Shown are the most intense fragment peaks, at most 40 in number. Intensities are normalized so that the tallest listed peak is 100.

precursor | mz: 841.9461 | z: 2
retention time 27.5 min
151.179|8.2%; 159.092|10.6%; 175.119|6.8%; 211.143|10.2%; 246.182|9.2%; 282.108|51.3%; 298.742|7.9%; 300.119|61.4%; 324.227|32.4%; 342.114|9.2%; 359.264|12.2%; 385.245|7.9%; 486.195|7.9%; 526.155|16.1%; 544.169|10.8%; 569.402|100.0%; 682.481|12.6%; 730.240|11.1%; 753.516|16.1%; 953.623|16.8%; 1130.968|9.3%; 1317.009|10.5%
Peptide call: C(pyrocam)TPSDWSLAIPLLVK
Confidence: 0.70
Other possibilities: something unlisted, 0.30
Measured neutral mass: 1681.878 Da
Ion assignments: imm. W (159.092); int(IP) (211.143); y2 (246.182); int(PSD-H2O) (282.108); int(PSD) (300.119); int(IPL) (324.227); b3 (342.114); y3 (359.264); int(SLAI) (385.245); int(PSDW) (486.195); b5-H2O (526.155); b5 (544.169); y5 (569.402); y6 (682.481); b6 (730.240); y7 (753.516); y9 (953.623)

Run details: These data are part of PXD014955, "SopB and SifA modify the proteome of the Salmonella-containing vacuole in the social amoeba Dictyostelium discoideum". Organisms in this study: Dictyostelium discoideum and Salmonella enterica subsp. enterica serovar Typhimurium str. 14028S. Experimental condition: fraction: gel slice 3. Digestion was done with trypsin. Setup: Q Exactive, HCD.